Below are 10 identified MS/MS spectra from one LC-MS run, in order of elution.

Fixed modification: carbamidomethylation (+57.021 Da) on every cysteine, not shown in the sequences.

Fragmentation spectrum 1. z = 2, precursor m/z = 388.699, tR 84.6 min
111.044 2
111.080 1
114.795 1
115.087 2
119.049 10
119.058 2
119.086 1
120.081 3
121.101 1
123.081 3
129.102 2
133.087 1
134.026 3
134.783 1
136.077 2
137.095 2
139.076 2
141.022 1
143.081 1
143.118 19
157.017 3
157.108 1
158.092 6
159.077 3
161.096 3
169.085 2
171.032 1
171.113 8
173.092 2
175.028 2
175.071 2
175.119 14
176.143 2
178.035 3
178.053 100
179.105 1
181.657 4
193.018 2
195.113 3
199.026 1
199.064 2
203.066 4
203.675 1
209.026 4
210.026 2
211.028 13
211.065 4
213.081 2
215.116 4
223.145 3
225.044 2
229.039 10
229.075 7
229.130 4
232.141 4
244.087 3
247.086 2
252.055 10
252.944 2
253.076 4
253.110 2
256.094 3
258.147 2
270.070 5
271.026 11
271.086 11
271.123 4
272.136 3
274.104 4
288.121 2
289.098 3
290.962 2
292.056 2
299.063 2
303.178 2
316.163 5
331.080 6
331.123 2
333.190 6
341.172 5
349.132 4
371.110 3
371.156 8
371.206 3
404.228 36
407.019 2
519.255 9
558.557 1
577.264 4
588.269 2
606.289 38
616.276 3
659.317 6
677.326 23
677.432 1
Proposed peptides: {"VASDATGR": "confident, 99%"}
Theoretical neutral mass: 775.3824 Da
Explained intensity: 35%
Explained peaks: a2 143.118 | y1-H2O 157.108 | y1-NH3 158.092 | b2 171.113 | y1 175.119 | y2-NH3 215.116 | y2 232.141 | internal ASD-H2O 256.094 | b3 258.147 | internal ASD 274.104 | internal DAT 288.121 | y3-NH3 316.163 | y3 333.190 | y4 404.228 | y5 519.255 | y6 606.289 | y7-H2O 659.317 | y7 677.326

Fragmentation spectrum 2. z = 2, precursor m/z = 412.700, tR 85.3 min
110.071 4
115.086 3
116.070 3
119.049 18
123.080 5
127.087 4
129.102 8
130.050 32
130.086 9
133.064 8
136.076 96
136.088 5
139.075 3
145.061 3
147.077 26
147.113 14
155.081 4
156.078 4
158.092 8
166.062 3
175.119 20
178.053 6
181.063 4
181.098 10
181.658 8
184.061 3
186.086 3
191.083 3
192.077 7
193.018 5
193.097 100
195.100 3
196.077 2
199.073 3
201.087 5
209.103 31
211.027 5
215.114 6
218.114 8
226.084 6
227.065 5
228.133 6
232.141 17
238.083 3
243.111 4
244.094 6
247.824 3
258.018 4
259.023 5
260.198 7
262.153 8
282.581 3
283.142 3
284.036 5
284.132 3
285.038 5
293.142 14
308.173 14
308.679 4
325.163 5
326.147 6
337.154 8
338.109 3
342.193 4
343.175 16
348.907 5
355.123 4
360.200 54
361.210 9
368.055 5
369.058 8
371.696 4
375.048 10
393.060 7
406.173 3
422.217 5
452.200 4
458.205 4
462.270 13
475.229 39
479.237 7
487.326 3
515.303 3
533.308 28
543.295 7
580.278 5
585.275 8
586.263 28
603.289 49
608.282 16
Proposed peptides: {"GSM(+15.99)ATVSR": "probable, 90%"}
Theoretical neutral mass: 823.3858 Da
Explained intensity: 8%
Explained peaks: b2 145.061 | y1-NH3 158.092 | y1 175.119 | y2 262.153 | y4 462.270 | y5 533.308
Likely interfering peptide: AHVNGEAQ (2+), giving y1 147.077 | b2 209.103 | y2 218.114 | b3 308.173 | b4 422.217 | b5 479.237 | b6 608.282

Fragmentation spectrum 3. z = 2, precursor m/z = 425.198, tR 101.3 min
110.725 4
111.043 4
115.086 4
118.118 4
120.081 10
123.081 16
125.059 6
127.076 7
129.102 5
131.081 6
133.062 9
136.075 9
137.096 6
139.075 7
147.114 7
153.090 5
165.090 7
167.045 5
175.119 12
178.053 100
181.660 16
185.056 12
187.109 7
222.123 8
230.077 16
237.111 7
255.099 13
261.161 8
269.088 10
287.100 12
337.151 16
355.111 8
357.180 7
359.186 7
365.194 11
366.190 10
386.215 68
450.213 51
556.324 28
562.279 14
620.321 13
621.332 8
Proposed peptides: {"DNGIGM(+15.99)AR": "probable, 95%"}
Theoretical neutral mass: 848.3811 Da
Explained intensity: 36%
Explained peaks: y1 175.119 | b2 230.077 | b3-H2O 269.088 | b3 287.100 | y4-CH4SO 386.215 | y4 450.213 | y6-CH4SO 556.324 | y6 620.321

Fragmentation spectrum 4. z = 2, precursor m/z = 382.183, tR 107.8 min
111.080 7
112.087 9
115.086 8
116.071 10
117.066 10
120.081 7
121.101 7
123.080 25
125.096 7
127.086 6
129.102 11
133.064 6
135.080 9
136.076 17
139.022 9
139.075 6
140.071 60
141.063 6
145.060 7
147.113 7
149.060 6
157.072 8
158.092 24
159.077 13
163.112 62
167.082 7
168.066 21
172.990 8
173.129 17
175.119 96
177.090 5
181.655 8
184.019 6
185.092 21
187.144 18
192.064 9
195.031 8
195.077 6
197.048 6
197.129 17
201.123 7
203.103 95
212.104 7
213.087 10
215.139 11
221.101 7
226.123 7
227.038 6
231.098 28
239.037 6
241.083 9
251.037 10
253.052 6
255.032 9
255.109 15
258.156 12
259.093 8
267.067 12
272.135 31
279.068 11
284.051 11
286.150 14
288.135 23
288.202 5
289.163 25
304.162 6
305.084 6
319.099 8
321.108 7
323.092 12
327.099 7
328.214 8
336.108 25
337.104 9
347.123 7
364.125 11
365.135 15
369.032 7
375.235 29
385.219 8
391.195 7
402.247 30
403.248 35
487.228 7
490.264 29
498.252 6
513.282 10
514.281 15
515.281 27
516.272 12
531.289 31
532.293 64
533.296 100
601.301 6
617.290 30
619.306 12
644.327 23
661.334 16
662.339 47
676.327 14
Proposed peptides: {"SGEDSIR": "probable, 90%"}
Theoretical neutral mass: 762.3508 Da
Explained intensity: 14%
Explained peaks: imm. R-NH3 112.087 | a2 117.066 | b2 145.060 | y1-NH3 158.092 | y1 175.119 | y2 288.202 | y3 375.235 | y4 490.264 | y5-H2O 601.301 | y5 619.306 | y6 676.327

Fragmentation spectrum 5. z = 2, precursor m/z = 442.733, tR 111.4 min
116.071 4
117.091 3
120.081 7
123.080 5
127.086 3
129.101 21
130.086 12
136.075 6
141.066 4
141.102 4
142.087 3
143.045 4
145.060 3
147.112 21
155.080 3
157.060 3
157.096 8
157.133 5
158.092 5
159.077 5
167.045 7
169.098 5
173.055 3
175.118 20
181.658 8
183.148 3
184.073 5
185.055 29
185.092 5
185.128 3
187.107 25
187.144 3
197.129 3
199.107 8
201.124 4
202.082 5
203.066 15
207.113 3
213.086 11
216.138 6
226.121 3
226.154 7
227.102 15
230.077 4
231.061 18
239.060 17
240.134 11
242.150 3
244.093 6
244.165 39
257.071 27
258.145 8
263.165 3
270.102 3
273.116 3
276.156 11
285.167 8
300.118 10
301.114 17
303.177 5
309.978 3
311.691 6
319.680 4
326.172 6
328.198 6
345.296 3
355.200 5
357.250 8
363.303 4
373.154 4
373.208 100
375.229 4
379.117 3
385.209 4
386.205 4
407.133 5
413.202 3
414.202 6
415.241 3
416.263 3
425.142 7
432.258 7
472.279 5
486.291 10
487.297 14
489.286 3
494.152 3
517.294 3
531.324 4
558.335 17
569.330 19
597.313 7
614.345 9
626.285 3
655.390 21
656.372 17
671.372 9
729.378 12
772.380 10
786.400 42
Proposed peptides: {"NDPAALQR": "probable, 90%"}
Theoretical neutral mass: 883.4512 Da
Explained intensity: 12%
Explained peaks: y1-NH3 158.092 | y1 175.118 | a2 202.082 | b2 230.077 | y2-H2O 285.167 | y2 303.177 | y6-NH3^2 319.680 | y6^2 328.198 | y3 416.263 | y4 487.297 | y5 558.335 | y6 655.390
Likely interfering peptide: VGDQLPEK (2+), giving y1 147.112 | b2 157.096 | y2 276.156 | y3 373.208 | y4 486.291 | y6 729.378 | y7 786.400

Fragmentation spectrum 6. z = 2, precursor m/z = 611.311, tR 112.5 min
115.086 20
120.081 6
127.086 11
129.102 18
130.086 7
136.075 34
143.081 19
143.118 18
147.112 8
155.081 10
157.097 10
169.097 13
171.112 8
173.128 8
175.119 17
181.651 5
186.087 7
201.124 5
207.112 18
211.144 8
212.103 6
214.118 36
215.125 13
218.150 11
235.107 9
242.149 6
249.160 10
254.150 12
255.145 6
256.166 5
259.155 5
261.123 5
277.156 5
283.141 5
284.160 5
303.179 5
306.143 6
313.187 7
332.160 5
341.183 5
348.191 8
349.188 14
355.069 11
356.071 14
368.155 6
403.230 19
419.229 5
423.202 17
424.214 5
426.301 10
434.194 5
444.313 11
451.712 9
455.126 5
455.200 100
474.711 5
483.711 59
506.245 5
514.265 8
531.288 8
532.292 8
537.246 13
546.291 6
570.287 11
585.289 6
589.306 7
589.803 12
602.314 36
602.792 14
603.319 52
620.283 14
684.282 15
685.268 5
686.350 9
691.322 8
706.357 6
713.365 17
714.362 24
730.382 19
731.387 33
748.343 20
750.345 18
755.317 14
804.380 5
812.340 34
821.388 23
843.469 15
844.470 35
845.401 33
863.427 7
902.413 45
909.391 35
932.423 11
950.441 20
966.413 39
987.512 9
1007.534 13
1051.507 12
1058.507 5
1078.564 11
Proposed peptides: {"AVTSLM(+15.99)GPTGSGK": "probable, 90%"}
Theoretical neutral mass: 1220.6071 Da
Explained intensity: 11%
Explained peaks: y1-H2O 129.102 | y1-NH3 130.086 | a2 143.118 | y1 147.112 | b2 171.112 | b3-H2O 254.150 | b4-H2O 341.183 | y4 348.191 | y6 546.291 | parent-NH3^2 602.792 | y8-CH4SO 686.350 | y8 750.345 | y9 863.427 | y11-CH4SO 987.512 | y11 1051.507
Likely interfering peptide: VGVGPGAM(+15.99)CTTR (2+), giving b2 157.097 | y1 175.119 | b3 256.166 | b4 313.187 | y4 537.246 | y5 684.282 | y6 755.317 | y7 812.340 | y8 909.391 | y9 966.413

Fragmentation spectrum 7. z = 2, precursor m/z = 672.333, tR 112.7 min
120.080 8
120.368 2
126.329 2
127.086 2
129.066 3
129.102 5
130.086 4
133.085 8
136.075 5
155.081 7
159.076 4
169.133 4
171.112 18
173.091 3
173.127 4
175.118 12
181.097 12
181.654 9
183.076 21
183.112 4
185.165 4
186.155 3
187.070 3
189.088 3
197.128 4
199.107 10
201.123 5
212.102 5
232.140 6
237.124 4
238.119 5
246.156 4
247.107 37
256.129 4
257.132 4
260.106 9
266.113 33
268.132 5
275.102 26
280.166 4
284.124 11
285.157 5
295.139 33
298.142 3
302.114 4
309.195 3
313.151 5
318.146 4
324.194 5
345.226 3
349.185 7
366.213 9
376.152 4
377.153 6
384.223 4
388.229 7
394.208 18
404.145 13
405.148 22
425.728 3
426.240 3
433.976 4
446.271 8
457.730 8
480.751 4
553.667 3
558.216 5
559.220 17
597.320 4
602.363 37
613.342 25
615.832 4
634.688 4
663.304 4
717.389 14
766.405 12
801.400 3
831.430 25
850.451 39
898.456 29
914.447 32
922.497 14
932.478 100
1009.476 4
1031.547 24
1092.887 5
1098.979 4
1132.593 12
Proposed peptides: {"VAM(+15.99)QPGMPQGVGR": "probable, 90%"}
Theoretical neutral mass: 1342.6486 Da
Explained intensity: 12%
Explained peaks: b2 171.112 | y1 175.118 | y2 232.140 | b3 318.146 | y4 388.229 | y6 613.342 | y8 801.400 | y9 898.456 | y10-NH3 1009.476

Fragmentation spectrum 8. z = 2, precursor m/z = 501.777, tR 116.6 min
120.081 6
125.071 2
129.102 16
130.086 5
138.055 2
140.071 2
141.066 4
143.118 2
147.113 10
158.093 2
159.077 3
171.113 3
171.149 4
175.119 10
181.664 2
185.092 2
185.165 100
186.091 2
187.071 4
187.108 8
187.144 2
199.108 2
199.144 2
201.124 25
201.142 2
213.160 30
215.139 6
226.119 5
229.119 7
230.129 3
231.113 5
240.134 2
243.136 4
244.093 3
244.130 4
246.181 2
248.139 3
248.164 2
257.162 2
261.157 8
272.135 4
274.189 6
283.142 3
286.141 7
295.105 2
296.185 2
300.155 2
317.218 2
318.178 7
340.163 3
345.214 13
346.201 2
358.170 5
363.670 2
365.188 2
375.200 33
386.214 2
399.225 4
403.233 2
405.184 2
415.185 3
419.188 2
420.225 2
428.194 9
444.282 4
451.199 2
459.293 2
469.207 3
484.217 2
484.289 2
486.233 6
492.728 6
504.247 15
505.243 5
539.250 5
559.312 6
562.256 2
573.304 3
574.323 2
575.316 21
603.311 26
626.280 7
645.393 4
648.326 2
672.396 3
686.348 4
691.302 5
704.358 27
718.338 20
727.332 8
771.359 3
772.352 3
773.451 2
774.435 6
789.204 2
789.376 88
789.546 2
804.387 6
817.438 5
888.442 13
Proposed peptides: {"DIEAGTVAVK": "probable, 90%"}
Theoretical neutral mass: 1001.5393 Da
Explained intensity: 10%
Explained peaks: y1-H2O 129.102 | y1-NH3 130.086 | y1 147.113 | a2 201.124 | b2 229.119 | y2 246.181 | y3 317.218 | y7 645.393 | y8 774.435
Likely interfering peptide: LVADVEGGNK (2+), giving b2 213.160 | y2 261.157 | y3 318.178 | y4 375.200 | b4 399.225 | y6 603.311 | y7 718.338 | y8 789.376 | y9 888.442

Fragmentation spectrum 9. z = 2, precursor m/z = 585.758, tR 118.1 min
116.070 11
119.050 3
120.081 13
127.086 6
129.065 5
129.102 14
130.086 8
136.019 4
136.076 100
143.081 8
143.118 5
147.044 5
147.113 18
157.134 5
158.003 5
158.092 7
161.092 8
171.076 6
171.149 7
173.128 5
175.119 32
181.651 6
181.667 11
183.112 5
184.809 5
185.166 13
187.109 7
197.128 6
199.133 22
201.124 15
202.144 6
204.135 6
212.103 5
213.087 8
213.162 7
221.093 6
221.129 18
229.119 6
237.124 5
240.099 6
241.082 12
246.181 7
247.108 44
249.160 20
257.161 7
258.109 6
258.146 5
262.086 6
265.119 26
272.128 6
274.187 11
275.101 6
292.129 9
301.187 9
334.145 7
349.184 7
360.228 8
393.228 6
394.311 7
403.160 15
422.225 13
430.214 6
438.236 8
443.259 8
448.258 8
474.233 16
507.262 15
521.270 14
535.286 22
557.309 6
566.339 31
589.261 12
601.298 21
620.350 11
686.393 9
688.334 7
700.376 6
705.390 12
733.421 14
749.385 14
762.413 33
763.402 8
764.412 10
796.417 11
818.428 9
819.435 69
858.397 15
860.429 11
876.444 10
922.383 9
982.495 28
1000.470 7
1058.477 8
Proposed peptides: {"TFSM(+15.99)VDSPDR": "probable, 90%"}
Theoretical neutral mass: 1169.5023 Da
Explained intensity: 11%
Explained peaks: imm. F 120.081 | y1-NH3 158.092 | y1 175.119 | a2 221.129 | y4 474.233 | y5 589.261 | y6 688.334 | y8-CH4SO 858.397 | y8 922.383

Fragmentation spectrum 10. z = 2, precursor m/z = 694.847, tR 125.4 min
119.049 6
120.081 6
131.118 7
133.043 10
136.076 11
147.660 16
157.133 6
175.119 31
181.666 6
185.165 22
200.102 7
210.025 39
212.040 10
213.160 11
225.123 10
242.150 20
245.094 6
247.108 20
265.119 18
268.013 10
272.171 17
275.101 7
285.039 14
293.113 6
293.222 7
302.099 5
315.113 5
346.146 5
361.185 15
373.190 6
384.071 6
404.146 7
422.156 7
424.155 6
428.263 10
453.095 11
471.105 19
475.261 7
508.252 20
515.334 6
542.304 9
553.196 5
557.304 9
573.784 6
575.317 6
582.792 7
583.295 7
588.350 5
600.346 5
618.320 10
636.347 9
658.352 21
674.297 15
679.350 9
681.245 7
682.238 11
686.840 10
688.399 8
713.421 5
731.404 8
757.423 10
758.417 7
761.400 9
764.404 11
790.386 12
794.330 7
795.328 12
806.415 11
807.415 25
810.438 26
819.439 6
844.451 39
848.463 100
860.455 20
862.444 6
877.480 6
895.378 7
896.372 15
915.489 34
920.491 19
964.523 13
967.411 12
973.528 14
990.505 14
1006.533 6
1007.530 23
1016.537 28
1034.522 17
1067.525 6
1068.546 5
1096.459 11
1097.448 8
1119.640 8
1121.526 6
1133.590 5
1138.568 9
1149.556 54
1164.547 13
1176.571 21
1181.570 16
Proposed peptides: {"(-17.03)-QLPM(+15.99)TMLETIGR": "probable, 90%"}
Theoretical neutral mass: 1387.6840 Da
Explained intensity: 10%
Explained peaks: y1 175.119 | b2 225.123 | y4-H2O 428.263 | y5-H2O 557.304 | y10-H2O^2 573.784 | y5 575.317 | y10^2 582.792 | y10^2 isotope 583.295 | y6 688.399 | y7 819.439 | y8 920.491 | y9 1067.525
Likely interfering peptide: VLCTASVTEGVPR (2+), giving b2 213.160 | y2 272.171 | b3 373.190 | y6 658.352 | y7 757.423 | y8 844.451 | y9 915.489 | y10 1016.537 | y11 1176.571

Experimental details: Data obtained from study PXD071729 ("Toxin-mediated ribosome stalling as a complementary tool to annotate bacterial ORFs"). The analysed material came from Mycobacterium tuberculosis H37Rv. Cleavage enzyme: trypsin. The peptides were measured on Orbitrap Eclipse.